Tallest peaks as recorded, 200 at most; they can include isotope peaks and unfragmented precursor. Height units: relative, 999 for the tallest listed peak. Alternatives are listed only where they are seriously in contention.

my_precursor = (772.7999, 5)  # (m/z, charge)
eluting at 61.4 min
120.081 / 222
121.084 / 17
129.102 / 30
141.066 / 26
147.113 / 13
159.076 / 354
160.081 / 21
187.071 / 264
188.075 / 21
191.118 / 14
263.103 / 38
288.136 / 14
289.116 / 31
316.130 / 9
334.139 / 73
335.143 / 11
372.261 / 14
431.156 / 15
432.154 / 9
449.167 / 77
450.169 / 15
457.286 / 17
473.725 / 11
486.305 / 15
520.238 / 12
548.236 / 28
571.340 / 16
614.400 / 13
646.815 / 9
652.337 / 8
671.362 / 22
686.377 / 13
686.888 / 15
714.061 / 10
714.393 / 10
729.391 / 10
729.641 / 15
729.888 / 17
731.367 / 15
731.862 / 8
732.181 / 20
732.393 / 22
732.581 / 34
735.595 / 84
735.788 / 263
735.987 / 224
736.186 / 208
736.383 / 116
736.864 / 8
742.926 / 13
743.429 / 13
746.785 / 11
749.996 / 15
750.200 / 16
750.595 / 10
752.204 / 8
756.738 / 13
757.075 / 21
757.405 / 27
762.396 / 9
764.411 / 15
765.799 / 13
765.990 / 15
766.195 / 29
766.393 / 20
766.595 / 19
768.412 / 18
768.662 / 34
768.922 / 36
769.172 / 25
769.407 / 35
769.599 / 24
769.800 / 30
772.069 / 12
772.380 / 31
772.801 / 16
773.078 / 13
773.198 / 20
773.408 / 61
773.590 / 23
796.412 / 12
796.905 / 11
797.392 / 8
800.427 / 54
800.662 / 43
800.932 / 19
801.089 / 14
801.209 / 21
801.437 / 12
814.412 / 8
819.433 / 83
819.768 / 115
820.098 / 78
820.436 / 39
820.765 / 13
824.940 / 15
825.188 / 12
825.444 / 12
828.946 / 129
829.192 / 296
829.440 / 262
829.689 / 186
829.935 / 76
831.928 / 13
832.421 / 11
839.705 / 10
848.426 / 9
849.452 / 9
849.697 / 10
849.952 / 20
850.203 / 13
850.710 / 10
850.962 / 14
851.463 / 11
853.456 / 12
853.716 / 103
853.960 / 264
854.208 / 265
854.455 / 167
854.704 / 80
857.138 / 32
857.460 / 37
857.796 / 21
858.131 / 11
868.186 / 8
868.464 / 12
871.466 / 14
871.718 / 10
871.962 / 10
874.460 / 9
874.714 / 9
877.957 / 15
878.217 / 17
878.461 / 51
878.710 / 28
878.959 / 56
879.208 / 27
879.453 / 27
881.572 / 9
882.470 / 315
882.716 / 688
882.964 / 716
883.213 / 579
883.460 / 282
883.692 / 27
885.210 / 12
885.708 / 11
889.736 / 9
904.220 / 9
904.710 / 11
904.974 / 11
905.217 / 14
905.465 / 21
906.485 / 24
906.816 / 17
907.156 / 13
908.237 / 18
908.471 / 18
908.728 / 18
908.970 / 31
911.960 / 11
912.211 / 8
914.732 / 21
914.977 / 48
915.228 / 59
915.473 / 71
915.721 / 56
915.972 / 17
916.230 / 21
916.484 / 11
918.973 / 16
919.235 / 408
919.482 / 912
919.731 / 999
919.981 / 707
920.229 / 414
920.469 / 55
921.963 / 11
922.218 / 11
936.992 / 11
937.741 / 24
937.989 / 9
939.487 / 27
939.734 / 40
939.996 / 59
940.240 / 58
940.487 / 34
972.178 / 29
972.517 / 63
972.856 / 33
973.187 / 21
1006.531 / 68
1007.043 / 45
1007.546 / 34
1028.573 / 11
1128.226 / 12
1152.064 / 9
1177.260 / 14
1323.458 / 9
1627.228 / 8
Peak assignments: 147.11 y1, 372.26 y3, 486.31 y4, 614.40 y5, 457.29 y7 2+, 571.34 y9 2+, 742.93 y12 2+, 908.47 y15 2+, 1006.53 y17 2+, 671.36 y17 3+, 714.06 y18 3+, 800.43 y21 3+, 819.43 y22 3+, 972.18 y26 3+, 187.07 b2, 334.14 b3, 449.17 b4, 548.24 b5, 473.73 b8 2+, 731.37 b13 2+, 129.10 y1-H2O, 316.13 b3-H2O, 431.16 b4-H2O, 159.08 a2, 520.24 a5, 772.80 parent 5+, 120.08 imm(F), 121.08 imm(F) isotope, 160.08 a2 isotope, 188.08 b2 isotope, 335.14 b3 isotope, 450.17 b4 isotope, 714.39 y18 3+ isotope, 731.86 b13 2+ isotope, 743.43 y12 2+ isotope, 819.77 y22 3+ isotope, 820.10 y22 3+ 2nd isotope, 820.44 y22 3+ 3rd isotope, 908.97 y15 2+ isotope, 972.52 y26 3+ isotope, 972.86 y26 3+ 2nd isotope, 973.19 y26 3+ 3rd isotope
Putative peptide: DAFDVNQRPTFLGMGAKPVDSELTELDIWKNPKK
How sure: confident, 99%
Other candidates: none
Formula: C173H271N45O53S
Calculated mass: 3858.9615 Da
Precursor error: +0.4 ppm
Protein: Pre-mRNA-splicing factor cwf28 (cwf28, O43031)
Organism: Schizosaccharomyces pombe
Measured neutral mass: 3858.963 Da
Residues whose order the peaks leave open: D1-A2, N6-R8, P9-L12, M14-A16, P18-V19, D20-E22, L23-E25, L26-D27, I28-W29, P32-K33

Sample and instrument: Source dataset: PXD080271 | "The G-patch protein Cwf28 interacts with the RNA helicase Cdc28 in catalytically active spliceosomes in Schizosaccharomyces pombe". The sample was taken from Schizosaccharomyces pombe. The study asks which proteins associate with the essential fission yeast G-patch protein Cwf28, to place it within the spliceosome. Native Cwf28-containing complexes were isolated by tandem affinity purification from a TAP-tagged strain and identified by LC-MS/MS. Two biological replicates were each measured in technical duplicate, with no control pulldown. Sample conditions: strain: h- cwf28-TAP::KanMX4; genotype: Cwf28 C-terminally TAP-tagged; material: tandem affinity purification eluate from cells; treatment: bait: Cwf28-TAP; medium: YE + 5S, 32 °C; extract: tandem affinity purification, tryptic digest. The digesting enzyme was trypsin. Spectra from LTQ Orbitrap Elite, fragmentation method HCD.